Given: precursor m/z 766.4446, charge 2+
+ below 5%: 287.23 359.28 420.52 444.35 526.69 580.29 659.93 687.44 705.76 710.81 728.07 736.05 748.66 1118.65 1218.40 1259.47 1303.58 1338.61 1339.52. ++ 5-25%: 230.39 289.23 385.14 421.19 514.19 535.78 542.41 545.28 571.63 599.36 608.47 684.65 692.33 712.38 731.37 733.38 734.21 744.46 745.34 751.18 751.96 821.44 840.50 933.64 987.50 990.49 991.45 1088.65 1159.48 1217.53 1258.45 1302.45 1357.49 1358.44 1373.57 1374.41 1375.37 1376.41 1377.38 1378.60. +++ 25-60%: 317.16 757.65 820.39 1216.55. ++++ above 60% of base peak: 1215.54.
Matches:
1) [TMT6plex]-SPQGLGAFTAVVR 99%
Monoisotopic mass: 1530.8721 Da | Bond coverage: 11 of 12 | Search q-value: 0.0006 | Observed mass: 1530.875 Da
Fragment annotation: y4+ at 444.35, y5+ at 545.28, y6+ at 692.33, y8+ at 820.39, y9+ at 933.64, y10+ at 990.49, y11+ at 1118.65, y12+ at 1215.54, y12++ at 608.47, b1+ at 317.16, b3+ at 542.41, b4+ at 599.36, b5+ at 712.38, b7+ at 840.50, b8+ at 987.50, b9+ at 1088.65, b10+ at 1159.48, b11+ at 1258.45, b12+ at 1357.49, a1+ at 289.23, a3+ at 514.19, prec-H2O++ at 757.65, y8+ M+1 at 821.44, y10+ M+1 at 991.45, y12+ M+1 at 1216.55, b11+ M+1 at 1259.47, b12+ M+1 at 1358.44

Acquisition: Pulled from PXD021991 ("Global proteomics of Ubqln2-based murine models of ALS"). The study's record names Homo sapiens and Mus musculus. The sample: material: hippocampus; tmt channels: Ubqln2 knockout and wild type littermates mixed; method: TMT10-plex SPS-MS3, Orbitrap Fusion; fraction: 1. Digestion was done with trypsin. The fragmentation method was CID. Fragment m/z values are accurate only to about 0.5.